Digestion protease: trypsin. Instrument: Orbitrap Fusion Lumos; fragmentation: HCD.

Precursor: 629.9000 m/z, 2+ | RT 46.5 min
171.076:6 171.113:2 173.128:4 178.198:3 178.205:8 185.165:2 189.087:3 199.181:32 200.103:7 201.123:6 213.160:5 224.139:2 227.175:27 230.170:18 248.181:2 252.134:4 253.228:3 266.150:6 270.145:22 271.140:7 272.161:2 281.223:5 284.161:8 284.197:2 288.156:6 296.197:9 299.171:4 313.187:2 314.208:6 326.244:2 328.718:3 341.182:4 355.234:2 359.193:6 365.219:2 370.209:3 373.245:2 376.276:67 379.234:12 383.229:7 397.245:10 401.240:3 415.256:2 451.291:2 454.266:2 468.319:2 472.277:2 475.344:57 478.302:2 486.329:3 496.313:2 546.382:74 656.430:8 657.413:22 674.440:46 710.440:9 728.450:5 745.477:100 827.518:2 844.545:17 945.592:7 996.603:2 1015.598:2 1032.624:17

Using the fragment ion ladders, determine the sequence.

Since the precursor at m/z 629.9000 has charge 2+, its neutral mass is 1257.785 Da.

y ions read from the C-terminal end; the starting point is water plus a proton (19.018):
y1 376.276: +357.258 = K(+229.16)
y2 475.344: +99.068 = V
y3 546.382: +71.038 = A
y4 674.440: +128.058 = Q
y5 745.477: +71.037 = A
y6 844.545: +99.068 = V
y7 945.592: +101.047 = T
y8 1032.624: +87.032 = S
Mass difference, last y ion to MH+: 226.17 = a gap consistent with L/I + L/I

Take a proton (1.007) as the start and read the b series from the N-terminus:
b2 227.175: +226.168 = a gap consistent with L/I + L/I
b3 314.208: +87.033 = S
b4 415.256: +101.048 = T

These singly charged ions give only part of the sequence: [226.168]STVAQAVK(+229.16).

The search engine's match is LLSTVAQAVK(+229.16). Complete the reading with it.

The gap of 226.168 is LL, calculated 226.168.
Calculated mass 1257.786 Da; observed 1257.785 Da.

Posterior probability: 0.99
Fragment assignments:
171.08  ST-H2O internal
171.11  VA internal
173.13  LS-CO internal
189.09  ST internal
199.18  a2
200.10  AQ internal
201.12  LS internal
227.18  b2
230.17  intact tag
270.15  STV-H2O internal
271.14  AQA internal
272.16  TVA internal
288.16  STV internal
296.20  b3-H2O
299.17  VAQ internal
314.21  b3
359.19  STVA internal
370.21  VAQA internal
373.25  y5 2+
376.28  y1
397.25  b4-H2O
401.24  LSTV internal
415.26  b4
475.34  y2
496.31  b5-H2O
546.38  y3
656.43  y4-H2O
657.41  y4-NH3
674.44  y4
728.45  y5-NH3
745.48  y5
827.52  y6-NH3
844.55  y6
945.59  y7
1015.60  y8-NH3
1032.62  y8